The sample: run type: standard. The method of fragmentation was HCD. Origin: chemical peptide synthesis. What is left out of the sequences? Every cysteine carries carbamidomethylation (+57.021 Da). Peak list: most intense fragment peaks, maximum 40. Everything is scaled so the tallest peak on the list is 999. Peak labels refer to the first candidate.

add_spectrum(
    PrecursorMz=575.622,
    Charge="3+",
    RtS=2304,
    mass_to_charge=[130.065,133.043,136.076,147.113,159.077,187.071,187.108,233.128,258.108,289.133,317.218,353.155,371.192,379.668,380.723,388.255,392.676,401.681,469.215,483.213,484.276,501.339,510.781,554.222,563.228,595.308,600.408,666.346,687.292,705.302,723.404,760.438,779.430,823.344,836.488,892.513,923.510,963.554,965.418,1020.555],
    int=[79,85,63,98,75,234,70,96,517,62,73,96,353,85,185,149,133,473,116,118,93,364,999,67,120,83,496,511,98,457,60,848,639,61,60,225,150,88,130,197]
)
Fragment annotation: a1 at 133.043 | imm Y at 136.076 | y1 at 147.113 | b2 at 289.133 | y3 at 317.218 | b5++ at 353.155 | y7++ at 380.723 | y4 at 388.255 | b6-H2O++ at 392.676 | b6++ at 401.681 | b7++ at 483.213 | y5 at 501.339 | y9++ at 510.781 | b8-H2O++ at 554.222 | b8++ at 563.228 | y6 at 600.408 | b5-H2O at 687.292 | b5 at 705.302 | y7 at 760.438 | y8 at 923.510 | b7 at 965.418 | y9 at 1020.555
Ranking: {"CKWTEPYCVIAAVK": "99%"}
Modified residues: only the fixed ones; Explained intensity: 61%; Bond coverage: 9 of 13; Precursor neutral mass: 1723.844 Da; Order taken from the database: C1-K2, W3-E5, A12-V13